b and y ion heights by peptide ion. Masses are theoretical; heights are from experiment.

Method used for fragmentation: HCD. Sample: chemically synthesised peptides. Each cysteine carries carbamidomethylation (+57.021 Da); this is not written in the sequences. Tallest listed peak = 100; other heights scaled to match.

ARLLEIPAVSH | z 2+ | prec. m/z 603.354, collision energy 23
156.077 99 y1
228.146 3 b2
243.109 100 y2
342.177 13 y3
397.250 4 b7^2
413.214 2 y4
432.769 4 b8^2
454.314 3 b4
482.303 6 b9^2
510.267 52 y5
525.819 7 b10^2
583.356 19 b5
623.351 15 y6
696.440 55 b6
752.394 4 y7
793.493 2 b7
864.530 22 b8
963.599 90 b9
978.562 6 y9
1050.631 80 b10

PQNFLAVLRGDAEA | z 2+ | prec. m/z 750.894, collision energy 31
226.119 100 b2
340.162 62 b3
487.230 40 b4
520.306 3 b9^2
600.314 18 b5
606.330 12 b11^2
618.284 17 y6
641.849 5 b12^2
671.351 10 b6
706.370 46 b13^2
731.368 33 y7
770.420 6 b7
830.437 37 y8
883.504 5 b8
901.474 93 y9
1014.558 61 y10
1161.626 34 y11
1211.653 4 b11
1275.669 90 y12
1282.690 3 b12
1403.728 8 y13

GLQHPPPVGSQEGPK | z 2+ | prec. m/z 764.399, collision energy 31
147.113 1 y1
171.113 2 b2
244.166 3 y2
299.171 4 b3
301.187 7 y3
430.230 2 y4
436.230 37 b4
498.261 8 y10^2
533.283 9 b5
546.788 25 y11^2
615.317 11 y12^2
679.347 2 y13^2
702.342 4 y7
898.463 9 y9
995.516 29 y10
1092.568 100 y11
1227.612 3 b12
1229.627 3 y12
1284.633 2 b13

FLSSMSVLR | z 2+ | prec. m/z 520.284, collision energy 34
175.119 6 y1
261.160 13 b2
288.203 2 y2
348.192 2 b3
387.271 1 y3
474.303 9 y4
605.344 7 y5
692.376 15 y6
779.408 100 y7
892.492 9 y8

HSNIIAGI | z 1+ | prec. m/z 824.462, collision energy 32
189.123 4 y2
225.098 43 b2
339.141 52 b3
373.245 4 y4
452.225 100 b4
565.309 59 b5
636.346 39 b6
693.368 11 b7

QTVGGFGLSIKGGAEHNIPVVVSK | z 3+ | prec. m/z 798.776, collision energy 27
147.113 20 y1
230.114 50 b2
234.145 40 y2
329.182 10 b3
333.213 25 y3
432.282 15 y4
496.798 20 y9^2
628.403 65 y6
653.859 10 y13^2
717.907 20 y14^2
741.487 15 y7
774.449 5 y15^2
817.965 30 y16^2
827.421 10 b17^2
855.530 10 y8
874.507 10 y17^2
883.963 10 b18^2
903.018 75 y18^2
960.515 10 b10
976.552 30 y19^2
992.589 15 y9
1033.573 100 y21^2
1083.108 80 y22^2
1133.631 10 y23^2
1306.711 15 y13

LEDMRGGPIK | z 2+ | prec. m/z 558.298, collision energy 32
147.113 91 y1
243.134 28 b2
260.197 3 y2
357.250 7 y3
358.161 12 b3
379.721 53 y7^2
380.176 17 b7^2
414.271 4 y4
428.703 14 b8^2
437.234 22 y8^2
501.755 32 y9^2
627.394 7 y6
645.302 8 b5
702.324 3 b6
758.434 27 y7
759.345 70 b7
873.461 100 y8
969.482 75 b9
1002.504 37 y9